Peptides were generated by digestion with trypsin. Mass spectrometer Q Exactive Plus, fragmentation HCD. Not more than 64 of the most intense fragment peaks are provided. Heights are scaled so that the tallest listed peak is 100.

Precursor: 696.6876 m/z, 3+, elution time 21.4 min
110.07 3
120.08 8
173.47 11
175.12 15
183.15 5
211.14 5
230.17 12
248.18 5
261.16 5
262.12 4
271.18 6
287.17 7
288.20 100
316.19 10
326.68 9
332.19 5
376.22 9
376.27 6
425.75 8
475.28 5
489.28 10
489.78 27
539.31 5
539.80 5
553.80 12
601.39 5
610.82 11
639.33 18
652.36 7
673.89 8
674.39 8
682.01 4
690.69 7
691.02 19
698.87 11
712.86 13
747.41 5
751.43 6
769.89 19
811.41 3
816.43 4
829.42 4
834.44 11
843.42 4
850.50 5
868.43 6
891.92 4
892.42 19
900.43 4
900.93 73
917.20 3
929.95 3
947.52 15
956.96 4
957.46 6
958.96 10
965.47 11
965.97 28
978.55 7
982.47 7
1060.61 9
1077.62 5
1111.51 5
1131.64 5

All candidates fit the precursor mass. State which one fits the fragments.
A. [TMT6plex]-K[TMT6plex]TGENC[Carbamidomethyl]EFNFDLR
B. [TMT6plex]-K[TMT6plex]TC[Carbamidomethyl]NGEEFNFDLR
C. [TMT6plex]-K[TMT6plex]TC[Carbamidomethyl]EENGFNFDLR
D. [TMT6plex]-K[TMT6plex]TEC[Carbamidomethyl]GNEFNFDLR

Chosen: C ([TMT6plex]-K[TMT6plex]TC[Carbamidomethyl]EENGFNFDLR).

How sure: very high, 99%
Peaks accounted for:
F immonium 120.08
y1 175.12
whole tag 230.17
internal FN 262.12
y2-NH3 271.18
y2 288.20
b4++ 489.28
b5++ 553.80
b6++ 610.82
b7++ 639.33
precursor-H2O+++ 690.69
precursor-NH3+++ 691.02
b8++ 712.86
b9++ 769.89
y6 811.41
b10++ 843.42
y7 868.43
b11-H2O++ 891.92
b11-NH3++ 892.42
b11++ 900.93
y8 982.47
y9 1111.51